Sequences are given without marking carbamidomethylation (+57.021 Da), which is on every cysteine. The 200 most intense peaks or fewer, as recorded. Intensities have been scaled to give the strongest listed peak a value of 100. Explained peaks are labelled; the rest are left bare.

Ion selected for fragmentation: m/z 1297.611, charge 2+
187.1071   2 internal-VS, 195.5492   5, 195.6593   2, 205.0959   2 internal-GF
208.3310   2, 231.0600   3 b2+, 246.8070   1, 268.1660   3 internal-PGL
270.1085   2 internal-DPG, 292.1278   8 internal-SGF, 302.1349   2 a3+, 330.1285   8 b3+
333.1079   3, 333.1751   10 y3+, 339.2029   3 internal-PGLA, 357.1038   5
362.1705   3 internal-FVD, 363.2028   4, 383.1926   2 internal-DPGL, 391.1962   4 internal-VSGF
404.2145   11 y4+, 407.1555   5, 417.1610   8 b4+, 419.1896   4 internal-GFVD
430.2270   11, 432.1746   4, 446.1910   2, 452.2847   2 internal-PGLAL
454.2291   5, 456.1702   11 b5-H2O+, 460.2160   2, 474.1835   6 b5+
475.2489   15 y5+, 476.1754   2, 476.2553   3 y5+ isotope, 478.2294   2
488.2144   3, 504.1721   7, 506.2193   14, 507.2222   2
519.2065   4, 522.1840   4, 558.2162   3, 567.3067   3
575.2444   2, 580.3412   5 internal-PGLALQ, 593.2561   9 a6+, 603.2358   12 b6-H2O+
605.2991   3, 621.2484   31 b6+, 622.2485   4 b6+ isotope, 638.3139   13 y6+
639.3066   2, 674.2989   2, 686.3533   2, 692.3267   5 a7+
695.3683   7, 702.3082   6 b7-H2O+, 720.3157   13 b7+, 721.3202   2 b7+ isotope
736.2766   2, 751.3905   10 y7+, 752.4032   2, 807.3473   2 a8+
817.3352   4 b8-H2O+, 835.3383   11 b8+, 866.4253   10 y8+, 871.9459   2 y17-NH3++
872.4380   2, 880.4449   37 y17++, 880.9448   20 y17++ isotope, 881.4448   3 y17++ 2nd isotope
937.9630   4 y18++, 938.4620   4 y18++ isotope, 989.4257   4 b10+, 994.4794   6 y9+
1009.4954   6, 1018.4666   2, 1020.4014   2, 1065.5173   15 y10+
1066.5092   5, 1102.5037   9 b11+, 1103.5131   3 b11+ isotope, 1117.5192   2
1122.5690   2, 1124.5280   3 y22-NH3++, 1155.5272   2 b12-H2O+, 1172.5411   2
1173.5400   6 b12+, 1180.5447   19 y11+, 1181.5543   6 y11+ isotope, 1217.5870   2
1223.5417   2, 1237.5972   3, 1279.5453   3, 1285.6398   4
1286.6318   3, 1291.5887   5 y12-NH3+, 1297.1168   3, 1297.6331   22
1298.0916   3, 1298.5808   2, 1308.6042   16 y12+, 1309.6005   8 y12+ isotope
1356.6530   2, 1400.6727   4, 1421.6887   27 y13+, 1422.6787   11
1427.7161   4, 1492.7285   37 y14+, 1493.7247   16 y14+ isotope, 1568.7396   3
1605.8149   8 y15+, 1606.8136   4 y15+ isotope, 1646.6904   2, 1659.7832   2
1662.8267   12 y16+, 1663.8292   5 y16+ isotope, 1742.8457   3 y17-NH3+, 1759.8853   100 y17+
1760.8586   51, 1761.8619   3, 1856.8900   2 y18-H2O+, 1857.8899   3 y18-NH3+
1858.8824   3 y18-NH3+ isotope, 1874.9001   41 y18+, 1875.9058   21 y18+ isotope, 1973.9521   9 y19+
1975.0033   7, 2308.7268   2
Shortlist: {"DDVSGFVDPGLALQDAQDLYAAGEK": 0.99}
Modifications: none | Formula: C113H172N28O42 | Theoretical neutral mass: 2593.2184 Da | Intensity explained: 72% | Backbone bonds with an ion: 21 of 24 | Measured neutral mass: 2593.207 Da | Stretches of unproven order: G23-K25

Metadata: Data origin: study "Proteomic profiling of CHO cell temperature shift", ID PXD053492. The sample was sourced from Cricetulus griseus. Sample conditions: strain: CHO-K1 (monoclonal antibody producing); material: cells; medium: SFM-II; treatment: temperature shift to 31 °C. The protein sample was treated with trypsin for digestion. Instrument: Orbitrap Eclipse, HCD.